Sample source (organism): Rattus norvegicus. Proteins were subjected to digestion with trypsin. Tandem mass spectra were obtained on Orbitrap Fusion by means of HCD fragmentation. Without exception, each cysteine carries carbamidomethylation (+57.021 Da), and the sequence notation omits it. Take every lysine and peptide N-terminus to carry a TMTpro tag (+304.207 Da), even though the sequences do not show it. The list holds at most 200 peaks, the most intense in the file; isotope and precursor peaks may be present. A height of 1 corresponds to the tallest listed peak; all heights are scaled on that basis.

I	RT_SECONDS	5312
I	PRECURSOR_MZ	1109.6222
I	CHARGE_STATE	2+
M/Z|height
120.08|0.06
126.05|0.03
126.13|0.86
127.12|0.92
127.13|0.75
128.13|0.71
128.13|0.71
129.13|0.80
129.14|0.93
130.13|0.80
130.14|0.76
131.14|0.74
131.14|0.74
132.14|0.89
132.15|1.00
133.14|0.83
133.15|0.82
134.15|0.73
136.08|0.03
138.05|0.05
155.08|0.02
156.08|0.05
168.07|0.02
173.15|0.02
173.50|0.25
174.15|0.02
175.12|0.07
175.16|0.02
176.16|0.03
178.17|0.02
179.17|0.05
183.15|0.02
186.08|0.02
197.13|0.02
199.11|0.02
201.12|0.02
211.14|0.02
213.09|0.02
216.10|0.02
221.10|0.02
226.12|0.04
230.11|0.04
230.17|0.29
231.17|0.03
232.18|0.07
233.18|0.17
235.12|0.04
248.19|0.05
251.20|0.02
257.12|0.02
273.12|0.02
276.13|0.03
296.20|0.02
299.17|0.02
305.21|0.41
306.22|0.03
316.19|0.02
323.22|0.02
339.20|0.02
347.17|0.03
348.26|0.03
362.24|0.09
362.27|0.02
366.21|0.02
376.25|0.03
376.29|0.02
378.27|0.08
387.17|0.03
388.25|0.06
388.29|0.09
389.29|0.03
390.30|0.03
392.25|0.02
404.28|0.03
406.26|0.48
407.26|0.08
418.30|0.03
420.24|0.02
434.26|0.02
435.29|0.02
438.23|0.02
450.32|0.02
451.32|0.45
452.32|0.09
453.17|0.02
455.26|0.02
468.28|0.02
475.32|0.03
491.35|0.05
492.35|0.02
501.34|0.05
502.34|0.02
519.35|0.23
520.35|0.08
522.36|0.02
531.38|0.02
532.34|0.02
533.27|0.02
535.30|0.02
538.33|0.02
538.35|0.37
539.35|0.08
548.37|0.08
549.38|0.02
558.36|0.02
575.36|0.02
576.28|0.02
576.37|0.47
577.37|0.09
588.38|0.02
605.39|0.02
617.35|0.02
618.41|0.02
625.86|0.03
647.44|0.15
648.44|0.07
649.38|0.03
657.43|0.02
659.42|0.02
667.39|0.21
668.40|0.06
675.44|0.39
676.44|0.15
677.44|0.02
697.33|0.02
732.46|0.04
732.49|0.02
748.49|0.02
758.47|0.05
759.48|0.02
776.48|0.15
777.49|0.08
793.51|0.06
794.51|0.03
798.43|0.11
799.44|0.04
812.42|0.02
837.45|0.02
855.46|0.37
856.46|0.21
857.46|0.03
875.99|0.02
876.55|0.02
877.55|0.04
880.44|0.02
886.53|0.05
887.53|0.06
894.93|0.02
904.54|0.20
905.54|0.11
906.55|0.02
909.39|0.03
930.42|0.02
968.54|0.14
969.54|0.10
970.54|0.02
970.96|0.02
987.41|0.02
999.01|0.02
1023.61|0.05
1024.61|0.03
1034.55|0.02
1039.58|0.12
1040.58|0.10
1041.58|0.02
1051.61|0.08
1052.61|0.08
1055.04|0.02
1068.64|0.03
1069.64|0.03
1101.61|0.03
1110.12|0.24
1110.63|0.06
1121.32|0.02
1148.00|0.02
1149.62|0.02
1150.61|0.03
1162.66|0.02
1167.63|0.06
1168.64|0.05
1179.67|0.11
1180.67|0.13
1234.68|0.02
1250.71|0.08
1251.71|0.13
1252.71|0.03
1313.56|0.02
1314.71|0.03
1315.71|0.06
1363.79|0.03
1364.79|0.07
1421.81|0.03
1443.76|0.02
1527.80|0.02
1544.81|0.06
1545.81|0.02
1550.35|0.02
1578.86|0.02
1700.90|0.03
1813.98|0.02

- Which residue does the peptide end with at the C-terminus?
  Lysine, written K.

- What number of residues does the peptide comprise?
  A total of 15 residues.

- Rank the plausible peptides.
  TLGVTQFQALGMESK, secure, 99%

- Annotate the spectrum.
  451.32 is y1, 538.35 is y2, 667.39 is y3, 798.43 is y4, 855.46 is y5, 968.54 is y6, 1039.58 is y7, 1167.63 is y8, 1314.71 is y9, 406.26 is b1, 519.35 is b2, 576.37 is b3, 675.44 is b4, 776.48 is b5, 904.54 is b6, 1051.61 is b7, 1179.67 is b8, 1250.71 is b9, 1363.79 is b10, 649.38 is y3-H2O, 837.45 is y5-H2O, 1149.62 is y8-H2O, 1150.61 is y8-NH3, 501.34 is b2-H2O, 558.36 is b3-H2O, 657.43 is b4-H2O, 758.47 is b5-H2O, 886.53 is b6-H2O, 378.27 is a1, 491.35 is a2, 548.37 is a3, 647.44 is a4, 748.49 is a5, 876.55 is a6, 1023.61 is a7, 201.12 is internal VT, 230.11 is internal TQ, 276.13 is internal QF, 347.17 is internal FQA, 120.08 is F immonium, 305.21 is intact tag, 126.13 is tag reporter, 127.12 is tag reporter, 127.13 is tag reporter, 128.13 is tag reporter, 128.13 is tag reporter, 129.13 is tag reporter, 129.14 is tag reporter, 130.13 is tag reporter, 130.14 is tag reporter, 131.14 is tag reporter, 131.14 is tag reporter, 132.14 is tag reporter, 132.15 is tag reporter, 133.14 is tag reporter, 133.15 is tag reporter, 134.15 is tag reporter, 306.22 is intact tag+i, 407.26 is b1+i, 452.32 is y1+i, 492.35 is a2+i, 502.34 is b2-H2O+i, 520.35 is b2+i, 539.35 is y2+i, 549.38 is a3+i, 577.37 is b3+i, 648.44 is a4+i, 668.40 is y3+i, 676.44 is b4+i, 677.44 is b4+2i, 759.48 is b5-H2O+i, 777.49 is b5+i, 799.44 is y4+i, 856.46 is y5+i, 857.46 is y5+2i, 905.54 is b6+i, 906.55 is b6+2i, 969.54 is y6+i, 970.54 is y6+2i, 1024.61 is a7+i, 1040.58 is y7+i, 1041.58 is y7+2i, 1052.61 is b7+i, 1168.64 is y8+i, 1180.67 is b8+i

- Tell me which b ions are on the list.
  b1, b2, b3, b4, b5, b6, b7, b8, b9 and b10.

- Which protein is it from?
  Polyprenal reductase (Srd5a3, Q5RJM1), residues 114 to 128.

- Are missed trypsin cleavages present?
  No, none.